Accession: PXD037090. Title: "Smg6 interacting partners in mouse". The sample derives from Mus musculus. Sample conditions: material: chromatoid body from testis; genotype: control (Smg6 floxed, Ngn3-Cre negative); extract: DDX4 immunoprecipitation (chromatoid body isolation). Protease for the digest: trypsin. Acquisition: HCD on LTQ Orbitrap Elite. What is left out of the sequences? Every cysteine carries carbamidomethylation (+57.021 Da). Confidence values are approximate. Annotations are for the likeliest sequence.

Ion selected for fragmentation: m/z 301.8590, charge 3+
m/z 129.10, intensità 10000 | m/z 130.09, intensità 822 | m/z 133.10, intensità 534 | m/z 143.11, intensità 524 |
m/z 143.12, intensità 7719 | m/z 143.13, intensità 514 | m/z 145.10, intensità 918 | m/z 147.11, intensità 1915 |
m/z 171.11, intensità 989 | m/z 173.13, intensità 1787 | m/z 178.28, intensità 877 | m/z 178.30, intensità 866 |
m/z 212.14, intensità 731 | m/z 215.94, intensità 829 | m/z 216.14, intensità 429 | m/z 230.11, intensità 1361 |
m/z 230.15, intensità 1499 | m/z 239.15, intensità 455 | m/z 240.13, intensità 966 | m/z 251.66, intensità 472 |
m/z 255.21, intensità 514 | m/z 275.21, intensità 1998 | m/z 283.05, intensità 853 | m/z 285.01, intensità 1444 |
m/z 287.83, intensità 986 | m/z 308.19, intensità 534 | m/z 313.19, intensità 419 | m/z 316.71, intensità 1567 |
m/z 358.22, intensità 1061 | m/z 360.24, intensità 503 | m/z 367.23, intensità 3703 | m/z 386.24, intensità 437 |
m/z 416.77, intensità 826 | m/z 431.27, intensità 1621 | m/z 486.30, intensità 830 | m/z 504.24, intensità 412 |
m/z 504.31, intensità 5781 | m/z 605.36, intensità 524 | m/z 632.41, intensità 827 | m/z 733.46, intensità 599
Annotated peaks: {"147.11": "y1 +K", "275.21": "y2 +K", "504.31": "y4 +TQ", "632.41": "y5 +K", "316.71": "y5(2+)", "733.46": "y6 +T", "367.23": "y6(2+)", "416.77": "y7(2+) +V", "171.11": "b2 +AV", "129.10": "y1-H2O", "130.09": "y1-NH3", "386.24": "y3-NH3", "486.30": "y4-H2O", "308.19": "y5-NH3(2+)", "143.12": "a2", "212.14": "internal TK-H2O", "230.11": "internal TQ", "230.15": "internal TK"}
Call: AVTKTQKK
Assignment confidence: 0.99
Modifications: none; Matched intensity: 71%; Species: Mus musculus